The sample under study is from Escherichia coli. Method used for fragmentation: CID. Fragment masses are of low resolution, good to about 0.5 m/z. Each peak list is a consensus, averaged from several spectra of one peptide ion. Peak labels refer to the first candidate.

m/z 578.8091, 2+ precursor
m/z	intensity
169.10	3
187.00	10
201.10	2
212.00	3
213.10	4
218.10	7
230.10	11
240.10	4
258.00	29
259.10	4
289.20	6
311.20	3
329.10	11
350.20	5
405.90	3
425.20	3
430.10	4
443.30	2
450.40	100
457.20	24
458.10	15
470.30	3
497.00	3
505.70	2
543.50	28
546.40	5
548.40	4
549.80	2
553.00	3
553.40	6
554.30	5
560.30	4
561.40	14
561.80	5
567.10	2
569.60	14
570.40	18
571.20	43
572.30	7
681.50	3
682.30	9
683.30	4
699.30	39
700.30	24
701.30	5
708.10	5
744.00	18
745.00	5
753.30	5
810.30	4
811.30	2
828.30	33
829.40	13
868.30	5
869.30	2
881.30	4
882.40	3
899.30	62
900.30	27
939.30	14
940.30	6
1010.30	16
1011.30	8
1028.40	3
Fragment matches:
201.10 → y2-NH3
218.10 → y2
230.10 → a2
240.10 → b2-H2O
258.00 → b2
289.20 → y3
329.10 → b3
350.20 → y7++
430.10 → a4
450.40 → y9++
457.20 → y5
458.10 → b4
543.50 → y10++
569.60 → precursor-H2O++
571.20 → y6
572.30 → y6 isotope
682.30 → y7-NH3 or b6-H2O
699.30 → y7
810.30 → y8-H2O
828.30 → y8
829.40 → y8 isotope
868.30 → b8
869.30 → b8 isotope
881.30 → y9-H2O
899.30 → y9
900.30 → y9 isotope
939.30 → b9
940.30 → b9 isotope
1010.30 → b10
1011.30 → b10 isotope
Proposed peptide: AWAEKNPAAAK
Confidence: confident
Modifications: none
Molecular formula: C52H81N15O15
Share of listed intensity explained: 75%
Backbone bonds with an ion: 9 of 10
Protein match: Glycine betaine/proline betaine-binding periplasmic protein (proX, P0AFM2)
Species: Escherichia coli